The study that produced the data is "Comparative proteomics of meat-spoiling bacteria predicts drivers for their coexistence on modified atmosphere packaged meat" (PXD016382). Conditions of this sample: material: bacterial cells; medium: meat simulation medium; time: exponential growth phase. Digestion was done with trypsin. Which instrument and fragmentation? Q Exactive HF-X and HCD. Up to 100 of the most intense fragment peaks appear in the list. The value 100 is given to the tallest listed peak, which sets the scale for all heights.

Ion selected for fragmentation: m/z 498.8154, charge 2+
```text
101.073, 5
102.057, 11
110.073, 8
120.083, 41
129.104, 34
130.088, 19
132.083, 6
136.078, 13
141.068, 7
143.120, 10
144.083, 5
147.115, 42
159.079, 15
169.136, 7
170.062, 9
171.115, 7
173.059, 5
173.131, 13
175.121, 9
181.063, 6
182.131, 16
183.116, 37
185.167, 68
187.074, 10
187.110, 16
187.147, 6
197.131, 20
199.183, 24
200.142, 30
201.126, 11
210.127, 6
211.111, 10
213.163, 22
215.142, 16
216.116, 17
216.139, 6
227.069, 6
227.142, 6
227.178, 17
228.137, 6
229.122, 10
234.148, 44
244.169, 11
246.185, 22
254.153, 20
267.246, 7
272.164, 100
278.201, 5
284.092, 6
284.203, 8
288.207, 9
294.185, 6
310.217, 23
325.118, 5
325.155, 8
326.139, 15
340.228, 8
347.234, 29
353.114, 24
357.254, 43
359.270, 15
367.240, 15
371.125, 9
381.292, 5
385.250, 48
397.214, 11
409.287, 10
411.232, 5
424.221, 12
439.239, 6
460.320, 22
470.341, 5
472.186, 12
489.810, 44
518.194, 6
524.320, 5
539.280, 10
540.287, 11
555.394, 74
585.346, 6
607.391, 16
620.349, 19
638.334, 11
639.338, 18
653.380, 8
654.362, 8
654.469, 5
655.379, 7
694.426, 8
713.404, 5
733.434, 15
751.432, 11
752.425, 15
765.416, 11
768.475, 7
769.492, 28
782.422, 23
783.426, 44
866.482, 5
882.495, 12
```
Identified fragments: 147.12 -> y1, 246.19 -> y2, 359.27 -> y3, 555.39 -> y5, 278.20 -> y5^2, 654.47 -> y6, 769.49 -> y7, 385.25 -> y7^2, 228.14 -> b2, 129.10 -> y1-H2O, 130.09 -> y1-NH3, 210.13 -> b2-H2O, 211.11 -> b2-NH3, 325.16 -> b3-H2O, 326.14 -> b3-NH3, 424.22 -> b4-H2O, 620.35 -> b6-H2O, 733.43 -> b7-H2O, 101.07 -> a1, 200.14 -> a2, 489.81 -> p-H2O^2, 310.22 -> PVI internal, 409.29 -> VPVI internal, 411.23 -> VDVP internal
Best match: QVDVPVIVK (99%)
Precursor mass error: +14.8 ppm
Share of listed intensity explained: 31%
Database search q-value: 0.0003
From protein: Isopentenyl-diphosphate delta-isomerase (fni, A0AAW8R5I6)
Species: Carnobacterium divergens
Measured neutral mass: 995.616 Da
Residues the ladder does not order: Q1-V2, P5-V6